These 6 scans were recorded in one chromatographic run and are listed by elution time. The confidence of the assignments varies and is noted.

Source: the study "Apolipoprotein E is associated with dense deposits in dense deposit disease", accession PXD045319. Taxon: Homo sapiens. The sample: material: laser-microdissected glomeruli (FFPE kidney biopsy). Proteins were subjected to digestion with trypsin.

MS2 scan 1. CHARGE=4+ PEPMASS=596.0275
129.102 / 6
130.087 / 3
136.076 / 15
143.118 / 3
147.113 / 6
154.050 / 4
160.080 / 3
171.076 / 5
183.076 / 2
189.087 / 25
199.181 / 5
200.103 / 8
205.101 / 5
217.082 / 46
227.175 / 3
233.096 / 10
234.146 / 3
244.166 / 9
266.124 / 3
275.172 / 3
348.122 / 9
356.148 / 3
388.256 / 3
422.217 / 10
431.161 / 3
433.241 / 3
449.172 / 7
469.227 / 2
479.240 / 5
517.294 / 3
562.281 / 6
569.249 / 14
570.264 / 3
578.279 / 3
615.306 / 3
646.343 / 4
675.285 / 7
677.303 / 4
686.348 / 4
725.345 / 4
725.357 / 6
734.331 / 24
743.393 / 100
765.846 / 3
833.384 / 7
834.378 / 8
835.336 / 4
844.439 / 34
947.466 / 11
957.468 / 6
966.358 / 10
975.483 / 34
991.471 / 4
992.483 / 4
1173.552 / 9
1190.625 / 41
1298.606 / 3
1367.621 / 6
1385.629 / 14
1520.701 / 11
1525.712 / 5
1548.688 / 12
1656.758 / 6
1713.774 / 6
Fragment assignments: 147.113 y1 +K, 234.146 y2 +S, 433.241 y4 +AQ, 562.281 y5 +E, 677.303 y6 +D, 734.331 y7 +G, 833.384 y8 +V, 1525.712 y14, 1656.758 y15 +M, 1713.774 y16 +G, 266.124 b2 +HQ, 422.217 b4 +GV, 569.249 b5 +M[Oxidation], 725.345 b7 +VG, 1298.606 b12, 1385.629 b13 +S, 1548.688 b14 +Y, 129.102 y1-H2O, 130.087 y1-NH3, 1367.621 b13-H2O, 765.846 b14-H2O(2+), 1520.701 a14, 136.076 immonium Y
Suggested sequence: HQGVM[Oxidation]VGMGQK[Methyl]DSYVGDEAQSK
Probability correct: 70%
Alternative assignments: HQGVM[Oxidation]VGMGQKD[Methyl]SYVGDEAQSK - 15%
These differ only in where the modification sits.
Measured neutral mass: 2380.081 Da

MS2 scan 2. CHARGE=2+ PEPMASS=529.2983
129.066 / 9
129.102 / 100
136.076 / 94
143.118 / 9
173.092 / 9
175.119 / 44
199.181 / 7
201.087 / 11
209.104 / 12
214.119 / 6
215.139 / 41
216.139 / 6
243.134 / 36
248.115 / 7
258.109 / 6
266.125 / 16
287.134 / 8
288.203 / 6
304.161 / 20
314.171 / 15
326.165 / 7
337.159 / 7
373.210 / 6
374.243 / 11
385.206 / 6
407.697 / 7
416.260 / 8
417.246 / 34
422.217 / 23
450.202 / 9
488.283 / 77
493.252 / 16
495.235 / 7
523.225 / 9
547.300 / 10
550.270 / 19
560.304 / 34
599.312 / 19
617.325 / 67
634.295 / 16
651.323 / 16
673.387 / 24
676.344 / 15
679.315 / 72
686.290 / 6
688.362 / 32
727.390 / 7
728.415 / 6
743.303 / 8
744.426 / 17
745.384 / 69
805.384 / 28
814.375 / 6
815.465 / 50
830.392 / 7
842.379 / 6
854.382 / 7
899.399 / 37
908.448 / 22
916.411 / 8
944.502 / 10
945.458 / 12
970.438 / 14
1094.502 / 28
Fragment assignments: 374.243 y3 +AK[Formyl]K, 560.304 y5 +GE, 673.387 y6 +L, 744.426 y7 +A, 815.465 y8 +A, 944.502 y9 +E, 243.134 b2 +LE, 314.171 b3 +A, 385.206 b4 +A, 129.102 y1-H2O, 215.139 a2
Suggested sequence: LEAALGEAK[Formyl]K
Probability correct: 90%
Alternative assignments: nothing close
PTMs: formylation on K9
Mass error: +0.5 ppm
Explained intensity: 25%
Measured neutral mass: 1056.582 Da

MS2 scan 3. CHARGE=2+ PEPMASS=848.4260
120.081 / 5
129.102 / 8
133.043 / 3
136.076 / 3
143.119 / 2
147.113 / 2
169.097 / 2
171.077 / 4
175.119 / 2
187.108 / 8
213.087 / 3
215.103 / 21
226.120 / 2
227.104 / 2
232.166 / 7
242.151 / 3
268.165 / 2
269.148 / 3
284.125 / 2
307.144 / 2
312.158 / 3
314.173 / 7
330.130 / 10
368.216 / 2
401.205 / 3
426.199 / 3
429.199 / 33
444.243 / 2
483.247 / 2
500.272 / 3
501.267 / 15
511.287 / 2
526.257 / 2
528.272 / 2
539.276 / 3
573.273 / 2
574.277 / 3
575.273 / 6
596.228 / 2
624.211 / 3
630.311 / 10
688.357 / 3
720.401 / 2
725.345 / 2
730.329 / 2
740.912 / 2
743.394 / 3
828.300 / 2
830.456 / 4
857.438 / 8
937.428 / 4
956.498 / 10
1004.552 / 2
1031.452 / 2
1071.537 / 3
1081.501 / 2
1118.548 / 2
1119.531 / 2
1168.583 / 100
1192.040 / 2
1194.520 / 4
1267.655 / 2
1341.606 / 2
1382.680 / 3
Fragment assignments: none
Suggested sequence: unassigned
Measured neutral mass: 1694.837 Da

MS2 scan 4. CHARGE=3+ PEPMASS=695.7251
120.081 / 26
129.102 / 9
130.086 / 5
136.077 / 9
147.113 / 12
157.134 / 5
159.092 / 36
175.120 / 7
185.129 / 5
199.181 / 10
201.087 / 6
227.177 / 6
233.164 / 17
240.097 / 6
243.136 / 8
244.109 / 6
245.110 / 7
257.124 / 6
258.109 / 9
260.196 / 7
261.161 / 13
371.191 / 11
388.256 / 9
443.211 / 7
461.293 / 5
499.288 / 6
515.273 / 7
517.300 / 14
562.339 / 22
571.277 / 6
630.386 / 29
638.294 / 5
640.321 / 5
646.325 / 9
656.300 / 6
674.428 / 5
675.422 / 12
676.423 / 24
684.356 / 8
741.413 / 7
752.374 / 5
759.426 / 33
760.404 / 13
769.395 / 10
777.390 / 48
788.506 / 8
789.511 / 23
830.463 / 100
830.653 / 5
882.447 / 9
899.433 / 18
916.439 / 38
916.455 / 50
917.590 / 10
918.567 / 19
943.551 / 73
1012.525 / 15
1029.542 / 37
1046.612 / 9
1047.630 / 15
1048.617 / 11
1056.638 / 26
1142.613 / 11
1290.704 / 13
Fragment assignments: 147.113 y1 +K, 260.196 y2 +L, 388.256 y3 +Q, 517.300 y4 +E, 630.386 y5 +L, 759.426 y6 +E, 830.463 y7 +A, 943.551 y8 +L, 1056.638 y9 +L, 261.161 b2 +FL, 646.325 b5 +EQQ, 916.455 b7 +NK[Formyl], 1029.542 b8 +I, 515.273 b8(2+), 1142.613 b9 +L, 129.102 y1-H2O, 130.086 y1-NH3, 499.288 y4-H2O, 741.413 y6-H2O, 899.433 b7-NH3, 1012.525 b8-NH3, 233.164 a2, 157.134 int. LA-CO, 185.129 int. LA, 199.181 int. IL-CO, 201.087 int. AE, 227.177 int. IL, 240.097 int. EQ-H2O, 243.136 int. LE, 257.124 int. QQ, 258.109 int. EQ, 371.191 int. LEQ, 120.081 immonium F
Suggested sequence: FLEQQNK[Formyl]ILLAELEQLK
Probability correct: 90%
Alternative assignments: nothing close
PTMs: formylation on K7
Mass error: +0.8 ppm
Explained intensity: 60%
Measured neutral mass: 2084.153 Da

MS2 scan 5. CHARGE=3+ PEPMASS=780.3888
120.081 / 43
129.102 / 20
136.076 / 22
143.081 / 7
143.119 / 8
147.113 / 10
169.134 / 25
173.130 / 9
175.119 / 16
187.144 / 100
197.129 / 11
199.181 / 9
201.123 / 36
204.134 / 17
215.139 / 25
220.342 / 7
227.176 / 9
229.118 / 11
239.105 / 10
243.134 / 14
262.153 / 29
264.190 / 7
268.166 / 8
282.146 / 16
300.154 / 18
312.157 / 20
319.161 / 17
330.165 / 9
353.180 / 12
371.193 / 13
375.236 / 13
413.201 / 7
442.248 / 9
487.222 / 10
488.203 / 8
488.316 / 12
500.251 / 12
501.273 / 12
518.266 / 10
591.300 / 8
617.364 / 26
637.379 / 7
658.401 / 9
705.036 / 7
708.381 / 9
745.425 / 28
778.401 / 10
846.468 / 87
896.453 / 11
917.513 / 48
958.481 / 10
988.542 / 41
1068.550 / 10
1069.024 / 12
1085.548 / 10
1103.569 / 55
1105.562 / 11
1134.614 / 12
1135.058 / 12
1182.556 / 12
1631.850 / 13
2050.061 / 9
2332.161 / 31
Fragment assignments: 175.119 y1 +R, 262.153 y2 +S, 375.236 y3 +L, 488.316 y4 +L, 617.364 y5 +Q[Deamidated], 745.425 y6 +Q, 846.468 y7 +T, 917.513 y8 +A, 988.542 y9 +A, 1103.569 y10 +D, 1105.562 y21(2+), 229.118 b2 +EV, 300.154 b3 +A, 371.193 b4 +A, 518.266 b5 +F, 1085.548 y10-H2O, 282.146 b3-H2O, 353.180 b4-H2O, 500.251 b5-H2O, 201.123 a2, 143.081 int. AA, 199.181 int. LL-CO, 215.139 int. Q[Deamidated]L-CO, 227.176 int. LL, 243.134 int. Q[Deamidated]L, 120.081 immonium F
Suggested sequence: EVAAFAQFGSDLDAATQQ[Deamidated]LLSR
Probability correct: 98%
Alternative assignments: nothing close
PTMs: deamidation on Q18
Mass error: +0.2 ppm
Explained intensity: 54%
Measured neutral mass: 2338.145 Da

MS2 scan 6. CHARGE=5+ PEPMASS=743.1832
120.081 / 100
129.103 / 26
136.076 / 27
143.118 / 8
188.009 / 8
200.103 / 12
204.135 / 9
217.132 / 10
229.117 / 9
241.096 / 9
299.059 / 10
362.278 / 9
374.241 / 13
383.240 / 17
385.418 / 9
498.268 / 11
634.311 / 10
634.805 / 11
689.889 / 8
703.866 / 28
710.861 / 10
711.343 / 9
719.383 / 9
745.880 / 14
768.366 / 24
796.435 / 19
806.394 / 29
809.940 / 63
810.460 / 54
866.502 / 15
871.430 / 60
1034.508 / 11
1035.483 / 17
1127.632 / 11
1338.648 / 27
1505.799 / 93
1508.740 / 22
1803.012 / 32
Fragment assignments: 383.240 y3 +HVK, 498.268 y4 +D, 871.430 y7 +PFE, 703.866 b12(2+), 1505.799 b13 +V, 809.940 b14(2+) +L, 866.502 b15(2+) +I, 1803.012 b16 +A, 129.103 y1-H2O, 200.103 int. AQ, 229.117 int. DL, 120.081 immonium F, 136.076 immonium Y
Suggested sequence: FK[Methyl]DLGEENFKALVLIAFAQYLQQC[Carbamidomethyl]PFEDHVK
Probability correct: 15%
Alternative assignments: FKDLGEENFK[Methyl]ALVLIAFAQYLQQC[Carbamidomethyl]PFEDHVK - 15%
These differ only in where the modification sits.
Measured neutral mass: 3710.880 Da